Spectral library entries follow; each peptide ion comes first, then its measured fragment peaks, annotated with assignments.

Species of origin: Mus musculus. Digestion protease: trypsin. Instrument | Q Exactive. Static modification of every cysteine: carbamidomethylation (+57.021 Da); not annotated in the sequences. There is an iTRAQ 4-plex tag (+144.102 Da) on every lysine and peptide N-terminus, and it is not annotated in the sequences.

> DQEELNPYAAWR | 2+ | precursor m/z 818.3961
<peaks>
110.071=17
120.081=9
136.076=21 [Imm-Y]
145.108=49 [tag ion]
158.092=14 [y1-NH3]
159.092=31 [Imm-W]
175.119=76 [y1]
188.151=44
202.130=19
228.135=9 [int. LN]
233.128=28 [int. PY-CO]
243.108=10
244.177=13
258.192=13
260.136=100 [b1]
261.123=22 [int. PY]
287.220=15
291.214=68
315.215=32
327.146=9
332.160=37 [int. PYA]
344.171=31 [y2-NH3]
348.236=40
360.200=12 [a2]
361.200=14 [y2]
388.194=32 [b2]
388.268=18
400.304=44
403.197=25 [int. PYAA]
404.299=19
415.208=9 [y3-NH3]
428.299=51
432.235=18 [y3]
450.230=16
459.305=21
463.263=15
489.244=22 [a3]
503.271=19 [y4]
517.238=68 [b3]
548.376=20
575.368=9
576.373=25
618.286=18 [a4]
633.392=22
646.280=86 [b4]
689.409=11
690.414=59
733.455=24
746.362=20 [y6-NH3]
759.363=29 [b5]
761.450=37
763.389=91 [y6]
775.393=31
828.381=9
856.387=10 [b6-NH3]
860.406=15 [y7-NH3]
873.407=49 [b6]
877.431=40 [y7]
990.517=40 [y8]
1119.556=34 [y9]
1248.599=23 [y10]
1359.641=17 [y11-NH3]
1376.660=23 [y11]
1491.686=42
</peaks>
Confidence in the match: firm

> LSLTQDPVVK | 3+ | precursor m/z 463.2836
<peaks>
101.071=8 [Imm-Q]
104.053=2
110.071=4
120.081=14
129.066=3
136.076=12
145.108=19 [tag ion]
158.092=2
169.134=28 [int. PV-CO]
172.625=3
175.119=9
181.061=3
185.092=4 [int. DP-CO]
196.061=3
197.129=13 [int. PV]
213.087=3 [int. DP]
227.066=5
228.182=4
230.198=5 [a1]
244.093=4 [int. QD]
246.156=3
246.193=3
257.180=2
258.193=12 [b1]
271.177=9
274.188=3 [y1-NH3]
279.690=4
289.213=3
290.212=2
291.215=90 [y1]
293.706=8 [y4^2]
301.199=4
306.160=3
327.215=4 [b2-H2O]
328.114=3
345.141=2 [int. TQD]
345.225=22 [b2]
348.236=18
359.242=3
384.206=3
388.266=13
389.281=4
390.283=100 [y2]
412.304=3
430.278=6
430.315=14 [a3]
440.299=10 [b3-H2O]
444.293=6
458.310=29 [b3]
489.352=28 [y3]
515.331=5
541.347=34 [b4-H2O]
558.374=3
559.357=9 [b4]
561.300=15
576.384=5
586.405=31 [y4]
667.402=3
669.407=3 [b5-H2O]
687.416=5 [b5]
780.487=4
781.400=3
785.419=3 [b6-NH3]
802.444=23 [b6]
</peaks>
Confidence in the match: firm

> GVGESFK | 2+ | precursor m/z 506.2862
<peaks>
110.071=7
120.081=3 [Imm-F]
136.076=5
145.108=16 [tag ion]
158.092=3
163.119=11
174.135=13 [a1]
175.119=10
178.209=2
187.071=2 [int. GE]
202.130=33 [b1]
228.182=5
235.119=3
246.156=2
255.145=6
272.170=2
273.204=25 [a2]
274.102=2 [int. GES]
291.215=61 [y1]
301.199=20 [b2]
320.732=3
334.227=2
334.729=3
358.220=15 [b3]
381.211=2
391.178=3
393.172=4
402.246=3
404.297=2
415.248=2
438.283=26 [y2]
454.277=2
459.268=8 [a4]
478.264=3
482.237=3
487.264=26 [b4]
489.280=2
497.284=7 [precursor-H2O^2]
525.315=44 [y3]
546.300=3 [a5]
556.285=6 [b5-H2O]
567.277=3
574.295=13 [b5]
595.319=2
621.301=2
627.359=3
636.347=5 [y4-H2O]
654.358=10 [y4]
671.385=3
675.356=2
693.369=8 [y5-H2O]
703.354=4 [b6-H2O]
710.377=2
711.380=50 [y5]
721.366=4 [b6]
735.392=2
739.375=9
770.453=2
810.449=18 [y6]
832.433=4
849.458=11
866.462=7
867.469=100
961.508=2
</peaks>
Confidence in the match: firm